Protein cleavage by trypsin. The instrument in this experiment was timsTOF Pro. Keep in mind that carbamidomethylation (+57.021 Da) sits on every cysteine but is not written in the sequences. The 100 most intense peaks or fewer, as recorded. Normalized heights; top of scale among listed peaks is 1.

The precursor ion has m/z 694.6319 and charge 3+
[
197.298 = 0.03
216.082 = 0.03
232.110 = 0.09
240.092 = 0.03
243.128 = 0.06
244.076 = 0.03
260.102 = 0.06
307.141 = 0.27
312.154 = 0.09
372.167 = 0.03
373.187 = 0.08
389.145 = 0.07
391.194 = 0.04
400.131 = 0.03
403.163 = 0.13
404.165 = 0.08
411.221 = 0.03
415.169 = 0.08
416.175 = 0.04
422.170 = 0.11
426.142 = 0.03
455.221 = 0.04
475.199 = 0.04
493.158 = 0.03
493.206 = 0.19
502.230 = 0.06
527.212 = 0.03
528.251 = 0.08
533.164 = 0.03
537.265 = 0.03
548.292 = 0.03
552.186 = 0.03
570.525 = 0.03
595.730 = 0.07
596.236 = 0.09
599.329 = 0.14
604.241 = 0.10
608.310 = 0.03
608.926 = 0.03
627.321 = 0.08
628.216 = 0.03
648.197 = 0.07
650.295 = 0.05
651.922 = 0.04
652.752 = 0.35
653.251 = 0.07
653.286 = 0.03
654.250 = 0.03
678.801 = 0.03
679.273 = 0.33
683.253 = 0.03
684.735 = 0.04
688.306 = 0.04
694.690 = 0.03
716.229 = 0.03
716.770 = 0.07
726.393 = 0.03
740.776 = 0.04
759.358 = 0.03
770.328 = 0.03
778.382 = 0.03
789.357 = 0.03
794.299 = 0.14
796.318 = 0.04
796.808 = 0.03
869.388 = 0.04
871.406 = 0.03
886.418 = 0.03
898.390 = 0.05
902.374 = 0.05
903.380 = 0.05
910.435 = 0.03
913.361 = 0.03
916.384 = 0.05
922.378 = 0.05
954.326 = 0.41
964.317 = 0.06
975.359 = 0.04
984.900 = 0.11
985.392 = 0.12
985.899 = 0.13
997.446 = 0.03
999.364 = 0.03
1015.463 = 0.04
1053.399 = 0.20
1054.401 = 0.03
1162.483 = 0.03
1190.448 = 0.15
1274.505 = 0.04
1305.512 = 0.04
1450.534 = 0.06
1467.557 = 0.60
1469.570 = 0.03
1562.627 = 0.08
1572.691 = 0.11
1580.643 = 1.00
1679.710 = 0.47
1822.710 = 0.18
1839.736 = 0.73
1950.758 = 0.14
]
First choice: IECVLYNHVCDGEADCK (99%)
Calculated mass: 2080.8652 Da | Precursor error: +4.1 ppm | Share of listed intensity explained: 69% | Measured neutral mass: 2080.874 Da | Residues the ladder does not order: G12-E13, C16-K17
Labelled peaks: y2+ 307.14 | int. CVL 373.19 | y7-NH3++ 389.15 | int. LYN 391.19 | b3+ 403.16 | int. YNH 415.17 | int. YNH isotope 416.18 | y3+ 422.17 | y4-H2O+ 475.20 | y4+ 493.21 | b4+ 502.23 | int. LYNH 528.25 | y10++ 595.73 | y10++ isotope 596.24 | y5-H2O+ 604.24 | y11++ 652.75 | y11++ isotope 653.25 | y6+ 679.27 | b6+ 778.38 | y7+ 794.30 | y8+ 954.33 | y16++ 984.90 | y9+ 1053.40 | y9+ isotope 1054.40 | y10+ 1190.45 | y12-NH3+ 1450.53 | y12+ 1467.56 | y13-H2O+ 1562.63 | y13+ 1580.64 | y14+ 1679.71 | y15-NH3+ 1822.71 | y15+ 1839.74 | y16-H2O+ 1950.76